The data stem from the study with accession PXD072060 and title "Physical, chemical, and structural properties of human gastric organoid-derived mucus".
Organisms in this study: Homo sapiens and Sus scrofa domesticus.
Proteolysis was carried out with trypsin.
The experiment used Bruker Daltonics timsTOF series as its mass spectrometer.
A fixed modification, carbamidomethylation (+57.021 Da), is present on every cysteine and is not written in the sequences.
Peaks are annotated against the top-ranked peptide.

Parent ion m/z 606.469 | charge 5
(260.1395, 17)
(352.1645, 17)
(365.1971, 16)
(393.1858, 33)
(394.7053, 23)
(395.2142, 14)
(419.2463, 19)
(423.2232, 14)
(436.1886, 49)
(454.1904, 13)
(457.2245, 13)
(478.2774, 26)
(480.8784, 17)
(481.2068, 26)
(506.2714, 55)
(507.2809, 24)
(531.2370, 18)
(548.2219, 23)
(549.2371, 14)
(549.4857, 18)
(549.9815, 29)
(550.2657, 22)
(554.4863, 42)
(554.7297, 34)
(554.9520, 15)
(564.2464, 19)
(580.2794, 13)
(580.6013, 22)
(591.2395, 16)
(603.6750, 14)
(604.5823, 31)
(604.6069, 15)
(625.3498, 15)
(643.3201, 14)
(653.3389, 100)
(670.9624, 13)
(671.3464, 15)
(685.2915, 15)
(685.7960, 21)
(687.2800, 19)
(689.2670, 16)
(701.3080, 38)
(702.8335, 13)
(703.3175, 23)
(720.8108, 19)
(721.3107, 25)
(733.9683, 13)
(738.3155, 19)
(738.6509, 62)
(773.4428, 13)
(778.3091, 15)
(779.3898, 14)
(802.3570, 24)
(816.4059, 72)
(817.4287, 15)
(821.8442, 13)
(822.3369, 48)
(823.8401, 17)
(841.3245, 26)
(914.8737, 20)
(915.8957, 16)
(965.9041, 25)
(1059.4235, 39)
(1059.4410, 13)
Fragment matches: 365.1971 -> a4, 393.1858 -> b4, 436.1886 -> y3, 457.2245 -> b8++, 478.2774 -> a5, 480.8784 -> y12+++, 506.2714 -> b5, 531.2370 -> y8++, 548.2219 -> y14+++, 550.2657 -> b10++, 564.2464 -> y4, 591.2395 -> y9-NH3++, 625.3498 -> a6, 653.3389 -> b6, 685.2915 -> y11++, 685.7960 -> y11++ 13C, 701.3080 -> y5, 720.8108 -> y12++, 721.3107 -> y12++ 13C, 738.3155 -> y19+++, 778.3091 -> y13++, 802.3570 -> y6, 816.4059 -> b7, 821.8442 -> y14++, 914.8737 -> y15++, 915.8957 -> b17++
Putative peptide: SPAHLFYPGETWSDAGNHCVTHQCEK
Match probability: 0.99
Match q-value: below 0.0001
Protein: Mucin-5AC (MUC5AC, P98088)
Organism: Homo sapiens
Observed mass: 3027.309 Da